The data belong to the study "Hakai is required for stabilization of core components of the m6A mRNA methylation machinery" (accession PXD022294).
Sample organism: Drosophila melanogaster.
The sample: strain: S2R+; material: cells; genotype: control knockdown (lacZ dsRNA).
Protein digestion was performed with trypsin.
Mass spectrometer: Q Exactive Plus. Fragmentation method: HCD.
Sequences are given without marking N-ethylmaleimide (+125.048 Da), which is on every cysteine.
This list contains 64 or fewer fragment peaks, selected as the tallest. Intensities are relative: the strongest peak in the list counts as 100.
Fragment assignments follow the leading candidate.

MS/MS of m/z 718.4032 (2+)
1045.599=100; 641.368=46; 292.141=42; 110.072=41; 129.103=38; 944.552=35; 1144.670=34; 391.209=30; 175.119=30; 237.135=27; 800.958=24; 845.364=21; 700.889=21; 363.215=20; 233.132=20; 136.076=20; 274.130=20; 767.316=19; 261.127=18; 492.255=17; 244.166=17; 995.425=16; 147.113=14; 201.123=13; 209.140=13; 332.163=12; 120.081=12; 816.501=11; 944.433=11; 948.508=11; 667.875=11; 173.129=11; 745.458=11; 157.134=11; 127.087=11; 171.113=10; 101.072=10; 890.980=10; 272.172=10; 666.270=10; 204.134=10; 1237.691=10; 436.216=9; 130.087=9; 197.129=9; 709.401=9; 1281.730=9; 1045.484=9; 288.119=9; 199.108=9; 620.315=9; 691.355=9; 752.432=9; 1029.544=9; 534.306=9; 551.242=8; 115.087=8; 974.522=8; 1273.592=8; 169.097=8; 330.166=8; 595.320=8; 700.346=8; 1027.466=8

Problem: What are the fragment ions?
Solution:
175.119,y1 +R
745.458,y7
816.501,y8 +A
944.552,y10 +GA
1045.599,y11 +T
1144.670,y12 +V
1281.730,y13 +H
641.368,y13 2+
292.141,b3 +GPH
391.209,b4 +V
492.255,b5 +T
620.315,b7 +GA
691.355,b8 +A
274.130,b3-H2O
127.087,a2
363.215,a4
709.401,prec-H2O 2+
173.129,int VT-CO
201.123,int VT
209.140,int HV-CO
237.135,int HV
110.072,Imm-H

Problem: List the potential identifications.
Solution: GPHVTGAAATLLTAR
Confidence in the match: firm

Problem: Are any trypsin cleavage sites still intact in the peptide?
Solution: Missed sites: 0.

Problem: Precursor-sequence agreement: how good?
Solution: The deviation from the calculated m/z of 718.4044 is -1.7 ppm.

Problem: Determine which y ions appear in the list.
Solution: y1, y7, y8, y10, y11, y12 and y13.